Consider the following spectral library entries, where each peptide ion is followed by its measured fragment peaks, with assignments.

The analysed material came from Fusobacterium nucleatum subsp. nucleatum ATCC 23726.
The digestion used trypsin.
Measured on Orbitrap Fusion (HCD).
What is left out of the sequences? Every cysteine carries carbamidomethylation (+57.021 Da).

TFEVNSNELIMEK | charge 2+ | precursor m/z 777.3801
130.086,5 "y(1)-NH3"
136.076,5
147.113,11 "y(1)"
157.134,9
175.119,3
176.107,3
177.103,4
183.113,6
185.129,12
201.124,7 "EV-CO internal"
202.083,4 "NS internal"
211.108,2 "EV-H2O internal"
221.129,100 "a(2)"
229.119,2 "EV internal"
231.113,2 "b(2)-H2O"
240.135,4
244.093,7 "NE internal"
249.124,43 "b(2)"
258.145,7 "y(2)-H2O"
261.091,4 "ME internal"
261.156,5
276.156,8 "y(2)"
277.119,10 "FE internal"
311.172,2
325.151,3
331.126,5 "SNE internal"
357.178,6 "NEL internal"
360.157,4 "b(3)-H2O"
374.241,3
378.167,21 "b(3)"
407.197,22 "y(3)"
428.142,3
444.210,5 "SNEL internal"
445.169,8 "NSNE internal"
503.284,2
520.281,13 "y(4)"
530.259,2 "y(9)-H2O^2+"
541.227,4
544.237,2
558.253,8
633.365,7 "y(5)"
643.343,2
650.353,4
654.311,4
655.269,4
671.336,3
673.280,2
733.390,2
762.408,4 "y(6)"
797.388,3
804.427,5
868.425,5
876.450,4 "y(7)"
933.467,3
963.482,8 "y(8)"
989.473,3
997.467,3
1060.500,3 "y(9)-NH3"
1064.510,3
1077.526,13 "y(9)"
1176.591,8 "y(10)"
1236.557,3
1305.637,5 "y(11)"
1307.605,3
Confidence in the match: 0.99